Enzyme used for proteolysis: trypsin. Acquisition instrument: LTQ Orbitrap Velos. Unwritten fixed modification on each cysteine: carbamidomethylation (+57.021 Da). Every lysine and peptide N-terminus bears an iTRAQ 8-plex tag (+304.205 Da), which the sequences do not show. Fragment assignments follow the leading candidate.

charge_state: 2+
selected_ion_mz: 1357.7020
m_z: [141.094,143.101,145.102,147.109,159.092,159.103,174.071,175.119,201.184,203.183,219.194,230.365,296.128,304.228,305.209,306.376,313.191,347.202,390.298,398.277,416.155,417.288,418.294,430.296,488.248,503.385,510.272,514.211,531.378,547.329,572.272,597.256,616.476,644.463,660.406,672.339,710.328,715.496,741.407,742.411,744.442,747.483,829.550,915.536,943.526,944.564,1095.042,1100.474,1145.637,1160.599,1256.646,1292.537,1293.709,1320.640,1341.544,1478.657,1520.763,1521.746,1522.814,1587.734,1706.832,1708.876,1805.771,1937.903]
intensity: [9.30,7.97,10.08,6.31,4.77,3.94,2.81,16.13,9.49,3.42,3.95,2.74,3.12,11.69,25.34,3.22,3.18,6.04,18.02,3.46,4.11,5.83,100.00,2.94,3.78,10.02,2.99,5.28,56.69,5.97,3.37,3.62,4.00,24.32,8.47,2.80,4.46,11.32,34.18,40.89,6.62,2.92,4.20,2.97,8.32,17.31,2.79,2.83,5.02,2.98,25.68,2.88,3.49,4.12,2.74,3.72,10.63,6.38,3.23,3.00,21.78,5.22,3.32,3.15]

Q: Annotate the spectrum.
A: y1 +R = 175.12; y3 +AT = 347.20; y6 +LLS = 660.41; y12 = 1320.64; b1 +I = 418.29; b2 +L = 531.38; b3 +L = 644.46; b4 +A = 715.50; b5 +N = 829.55; b6 +D = 944.56; b8 +WY = 1293.71; y12-64 = 1256.65; y15-64 = 1706.83; a1 = 390.30; a2 = 503.39; a3 = 616.48; internal NDW = 416.16; internal PSEAE = 514.21; W immonium = 159.09; tag ion = 305.21

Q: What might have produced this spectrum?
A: ILLANDWYTPSEAEM(ox)LLSATR
How sure: confident

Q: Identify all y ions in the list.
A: y1, y3, y6 and y12.